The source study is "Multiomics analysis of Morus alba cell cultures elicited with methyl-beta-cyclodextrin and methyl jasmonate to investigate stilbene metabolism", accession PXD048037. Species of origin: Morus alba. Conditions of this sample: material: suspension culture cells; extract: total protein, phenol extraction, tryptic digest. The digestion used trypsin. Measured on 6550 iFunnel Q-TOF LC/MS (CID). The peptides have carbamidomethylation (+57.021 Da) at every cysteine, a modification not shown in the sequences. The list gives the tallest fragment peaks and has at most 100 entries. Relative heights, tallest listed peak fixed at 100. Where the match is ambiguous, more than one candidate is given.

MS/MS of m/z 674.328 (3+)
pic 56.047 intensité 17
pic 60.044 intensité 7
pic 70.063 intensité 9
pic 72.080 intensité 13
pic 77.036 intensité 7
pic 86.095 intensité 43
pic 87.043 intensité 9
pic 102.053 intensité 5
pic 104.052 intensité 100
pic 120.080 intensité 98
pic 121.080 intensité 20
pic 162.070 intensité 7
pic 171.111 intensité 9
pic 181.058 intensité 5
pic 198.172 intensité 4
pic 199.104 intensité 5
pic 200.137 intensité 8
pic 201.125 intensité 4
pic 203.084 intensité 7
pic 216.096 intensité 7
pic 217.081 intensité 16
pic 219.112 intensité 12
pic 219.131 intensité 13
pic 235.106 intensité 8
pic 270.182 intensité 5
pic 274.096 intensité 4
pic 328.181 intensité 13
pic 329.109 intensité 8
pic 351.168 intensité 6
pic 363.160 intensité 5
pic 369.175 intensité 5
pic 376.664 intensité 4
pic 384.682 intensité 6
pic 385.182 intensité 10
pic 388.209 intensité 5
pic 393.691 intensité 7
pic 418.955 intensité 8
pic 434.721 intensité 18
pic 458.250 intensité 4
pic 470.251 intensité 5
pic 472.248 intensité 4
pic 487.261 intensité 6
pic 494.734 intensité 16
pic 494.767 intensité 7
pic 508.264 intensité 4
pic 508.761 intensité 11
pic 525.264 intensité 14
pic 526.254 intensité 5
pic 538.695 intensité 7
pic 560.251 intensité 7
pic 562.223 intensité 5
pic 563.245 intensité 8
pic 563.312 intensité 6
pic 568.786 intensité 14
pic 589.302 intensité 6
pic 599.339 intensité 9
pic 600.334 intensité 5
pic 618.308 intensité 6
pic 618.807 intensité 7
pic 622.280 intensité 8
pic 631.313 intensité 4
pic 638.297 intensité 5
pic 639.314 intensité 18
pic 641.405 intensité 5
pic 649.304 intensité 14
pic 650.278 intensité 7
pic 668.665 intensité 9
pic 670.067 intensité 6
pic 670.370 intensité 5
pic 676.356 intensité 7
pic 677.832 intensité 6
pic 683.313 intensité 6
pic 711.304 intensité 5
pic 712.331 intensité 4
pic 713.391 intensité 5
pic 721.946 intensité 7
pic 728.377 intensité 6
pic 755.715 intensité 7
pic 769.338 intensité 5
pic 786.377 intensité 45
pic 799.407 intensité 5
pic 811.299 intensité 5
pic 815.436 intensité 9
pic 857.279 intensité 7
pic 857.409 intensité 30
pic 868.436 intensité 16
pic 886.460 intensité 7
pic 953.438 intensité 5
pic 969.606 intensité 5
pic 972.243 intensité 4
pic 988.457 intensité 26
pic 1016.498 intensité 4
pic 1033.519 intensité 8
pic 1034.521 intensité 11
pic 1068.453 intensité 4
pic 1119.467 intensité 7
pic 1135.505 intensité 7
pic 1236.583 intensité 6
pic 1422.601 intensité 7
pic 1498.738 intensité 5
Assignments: 60.04 = imm S; 72.08 = imm V; 86.10 = imm L/I; 104.05 = imm M; 120.08 = imm F; 171.11 = int. GI; 201.13 = int. IS; 203.08 = int. MA; 216.10 = int. NT; 217.08 = int. SE; 219.11 = int. AF; 235.11 = int. SF; 270.18 = b3; 384.68 = y6-H2O²⁺; 385.18 = y6-NH3²⁺; 393.69 = y6²⁺; 494.73 = y8²⁺; 525.26 = y4; 599.34 = b6; 622.28 = y5-NH3; 639.31 = y5; 668.67 = precursor-NH3³⁺; 670.37 = b7; 769.34 = y6-NH3; 786.38 = y6; 799.41 = b8; 857.41 = y7; 868.44 = b9-H2O; 886.46 = b9; 988.46 = y8; 1033.52 = b10; 1135.51 = y9
Call: VGISEIAESFMAFNTNYK (99%)
Calculated mass: 2019.9612 Da | Matched intensity: 55% | Bonds covered: 10 of 17 | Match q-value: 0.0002 | Protein match: mitochondrial processing peptidase (L484_021009, W9QID6) | Position in protein: 386-403 | Residues the ladder does not order: V1-I3, S4-I6, T15-K18